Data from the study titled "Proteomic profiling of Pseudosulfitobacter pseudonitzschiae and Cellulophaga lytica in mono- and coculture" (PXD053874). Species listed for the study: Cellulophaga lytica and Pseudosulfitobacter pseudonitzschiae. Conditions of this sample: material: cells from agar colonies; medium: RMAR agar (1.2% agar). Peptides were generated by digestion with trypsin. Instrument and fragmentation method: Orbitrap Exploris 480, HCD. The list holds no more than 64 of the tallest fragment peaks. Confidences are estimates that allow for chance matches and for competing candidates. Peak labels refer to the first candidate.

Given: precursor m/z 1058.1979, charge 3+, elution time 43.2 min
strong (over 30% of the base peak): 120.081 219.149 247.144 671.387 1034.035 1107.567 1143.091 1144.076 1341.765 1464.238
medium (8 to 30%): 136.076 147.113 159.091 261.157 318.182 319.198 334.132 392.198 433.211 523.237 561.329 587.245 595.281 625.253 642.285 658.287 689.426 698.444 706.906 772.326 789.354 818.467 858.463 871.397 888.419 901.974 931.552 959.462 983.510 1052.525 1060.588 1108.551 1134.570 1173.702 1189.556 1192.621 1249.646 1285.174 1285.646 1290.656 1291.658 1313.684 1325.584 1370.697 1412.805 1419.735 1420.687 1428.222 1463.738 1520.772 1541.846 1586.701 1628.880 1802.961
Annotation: 147.113 y1, 319.198 y3, 561.329 y5, 689.426 y6, 818.467 y7, 931.552 y8, 1060.588 y9, 1341.765 y12, 671.387 y12 2+, 1412.805 y13, 706.906 y13 2+, 1541.846 y14, 1628.880 y15, 858.463 y16 2+, 1802.961 y17, 901.974 y17 2+, 983.510 y18 2+, 1034.035 y19 2+, 1107.567 y20 2+, 1143.091 y21 2+, 1192.621 y22 2+, 1249.646 y23 2+, 1285.174 y24 2+, 1313.684 y25 2+, 1370.697 y26 2+, 1428.222 y27 2+, 1463.738 y28 2+, 247.144 b2, 318.182 b3, 433.211 b4, 789.354 b8, 888.419 b9, 959.462 b10, 1134.570 y21-NH3 2+, 587.245 b6-NH3, 658.287 b7-NH3, 772.326 b8-NH3, 871.397 b9-NH3, 1189.556 b12-H2O, 219.149 a2, 1052.525 precursor-NH3 3+, 120.081 immonium F, 136.076 immonium Y, 1464.238 y28 2+ isotope
Peptide call: VFADNGANVAFTYSSSEAPALELEKELTAK - secure
Modifications: none; Molecular formula: C141H218N34O49; Mass error: +3.4 ppm; Intensity explained: 77%; Cleavages seen: 24 of 29; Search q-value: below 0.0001; Species: Cellulophaga lytica